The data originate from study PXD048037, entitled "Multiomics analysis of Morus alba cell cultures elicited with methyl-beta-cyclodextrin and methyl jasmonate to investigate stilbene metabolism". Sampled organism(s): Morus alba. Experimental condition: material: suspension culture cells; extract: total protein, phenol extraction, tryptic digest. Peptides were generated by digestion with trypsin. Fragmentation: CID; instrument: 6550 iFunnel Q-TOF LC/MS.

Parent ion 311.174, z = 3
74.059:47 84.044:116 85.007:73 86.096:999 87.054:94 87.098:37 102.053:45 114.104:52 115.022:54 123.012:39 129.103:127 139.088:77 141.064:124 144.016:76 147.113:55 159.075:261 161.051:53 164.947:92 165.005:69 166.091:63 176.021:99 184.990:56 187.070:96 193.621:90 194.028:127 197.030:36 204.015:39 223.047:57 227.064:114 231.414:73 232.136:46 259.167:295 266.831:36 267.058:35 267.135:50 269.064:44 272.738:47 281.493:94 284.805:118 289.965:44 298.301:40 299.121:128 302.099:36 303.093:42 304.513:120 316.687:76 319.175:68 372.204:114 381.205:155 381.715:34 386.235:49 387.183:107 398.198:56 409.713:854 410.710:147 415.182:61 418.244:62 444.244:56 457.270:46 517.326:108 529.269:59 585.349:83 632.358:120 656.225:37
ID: LGEDIEKK [high]
Modifications: none
Chemical formula: C40H70N10O15
Cleavages seen: 5 of 7
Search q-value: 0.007
From protein: 3-oxoacyl-[acyl-carrier-protein] reductase (L484_006908, W9RYU2)
Measured neutral mass: 930.500 Da
Fragment assignments: 147.11 -> y1; 74.06 -> y1 2+; 517.33 -> y4; 259.17 -> y4 2+; 632.36 -> y5; 316.69 -> y5 2+; 381.21 -> y6 2+; 409.71 -> y7 2+; 415.18 -> b4; 129.10 -> y1-H2O; 386.24 -> y3-H2O; 193.62 -> y3-H2O 2+; 372.20 -> y6-H2O 2+; 387.18 -> a4; 159.08 -> internal-GE-CO; 187.07 -> internal-GE; 302.10 -> internal-GED; 84.04 -> imm(E-H2O); 86.10 -> imm(L/I); 102.05 -> imm(E)